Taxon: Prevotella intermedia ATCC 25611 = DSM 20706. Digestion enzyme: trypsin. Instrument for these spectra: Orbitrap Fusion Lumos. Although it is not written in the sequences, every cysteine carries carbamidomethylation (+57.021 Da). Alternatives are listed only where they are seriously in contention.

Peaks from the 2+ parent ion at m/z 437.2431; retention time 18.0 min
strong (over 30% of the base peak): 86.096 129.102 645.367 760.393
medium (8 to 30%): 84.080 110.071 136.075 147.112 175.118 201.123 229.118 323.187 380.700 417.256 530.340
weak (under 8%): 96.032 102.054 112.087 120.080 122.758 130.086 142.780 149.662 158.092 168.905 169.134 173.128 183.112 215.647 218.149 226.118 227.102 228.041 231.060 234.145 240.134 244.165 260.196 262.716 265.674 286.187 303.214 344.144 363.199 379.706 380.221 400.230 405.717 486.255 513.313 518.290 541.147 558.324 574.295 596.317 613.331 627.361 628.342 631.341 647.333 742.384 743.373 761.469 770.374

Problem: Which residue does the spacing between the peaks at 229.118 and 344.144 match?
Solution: The gap amounts to 115.026; the matching residue is aspartate (D) at residue mass 115.027.

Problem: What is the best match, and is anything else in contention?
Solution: IDDLNKR, confident

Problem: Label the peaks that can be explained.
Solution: immonium K-NH3 (84.080), immonium L/I (86.096), immonium R-NH3 (112.087), y1-NH3 (158.092), y1 (175.118), a2 (201.123), b2 (229.118), int(DD) (231.060), y4++ (265.674), y2-NH3 (286.187), y2 (303.214), y5++ (323.187), b3 (344.144), y6++ (380.700), y3-NH3 (400.230), y3 (417.256), y4-NH3 (513.313), y4 (530.340), y5-H2O (627.361), y5-NH3 (628.342), y5 (645.367), y6-H2O (742.384), y6-NH3 (743.373), y6 (760.393)

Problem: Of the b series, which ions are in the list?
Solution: b2 and b3.

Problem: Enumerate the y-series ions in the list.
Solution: y1, y2, y3, y4, y5 and y6.

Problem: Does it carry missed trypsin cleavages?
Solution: Yes: after K6 (1 in all).